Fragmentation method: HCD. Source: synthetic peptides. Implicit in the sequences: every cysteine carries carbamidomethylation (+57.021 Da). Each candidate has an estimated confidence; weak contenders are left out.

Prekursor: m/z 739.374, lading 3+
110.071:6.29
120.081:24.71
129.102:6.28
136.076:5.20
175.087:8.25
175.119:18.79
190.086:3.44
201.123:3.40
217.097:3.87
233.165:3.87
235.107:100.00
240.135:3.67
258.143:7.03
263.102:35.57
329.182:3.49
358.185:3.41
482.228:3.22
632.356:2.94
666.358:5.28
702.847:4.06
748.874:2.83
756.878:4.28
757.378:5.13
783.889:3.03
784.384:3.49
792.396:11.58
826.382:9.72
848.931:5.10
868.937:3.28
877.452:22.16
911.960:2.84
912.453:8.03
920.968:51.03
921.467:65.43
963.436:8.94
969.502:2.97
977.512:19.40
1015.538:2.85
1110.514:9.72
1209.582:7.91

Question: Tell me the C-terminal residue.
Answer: Arginine, R.

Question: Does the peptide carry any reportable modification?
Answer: Negative.

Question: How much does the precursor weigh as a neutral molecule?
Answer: Applying (m/z − 1.00728) × 3 yields 2215.100 Da.

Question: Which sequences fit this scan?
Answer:
#1 DFLSGLAFRVFHCTQYVR, very high, 99%

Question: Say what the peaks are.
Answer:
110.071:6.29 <Imm-H>
120.081:24.71 <Imm-F>
129.102:6.28 <?>
136.076:5.20 <Imm-Y>
175.087:8.25 <?>
175.119:18.79 <y1>
190.086:3.44 <?>
201.123:3.40 <int LS>
217.097:3.87 <?>
233.165:3.87 <?>
235.107:100.00 <a2>
240.135:3.67 <int LSG-H2O>
258.143:7.03 <int LSG>
263.102:35.57 <b2>
329.182:3.49 <int SGLA>
358.185:3.41 <?>
482.228:3.22 <y7(2+)>
632.356:2.94 <?>
666.358:5.28 <y5>
702.847:4.06 <?>
748.874:2.83 <?>
756.878:4.28 <y11(2+)>
757.378:5.13 <y11(2+) iso1>
783.889:3.03 <y12-NH3(2+)>
784.384:3.49 <y12-NH3(2+) iso1>
792.396:11.58 <y12(2+)>
826.382:9.72 <y6>
848.931:5.10 <y13(2+)>
868.937:3.28 <y14-NH3(2+)>
877.452:22.16 <y14(2+)>
911.960:2.84 <y15-H2O(2+)>
912.453:8.03 <y15-NH3(2+)>
920.968:51.03 <y15(2+)>
921.467:65.43 <y15(2+) iso1>
963.436:8.94 <y7>
969.502:2.97 <?>
977.512:19.40 <y16(2+)>
1015.538:2.85 <?>
1110.514:9.72 <y8>
1209.582:7.91 <y9>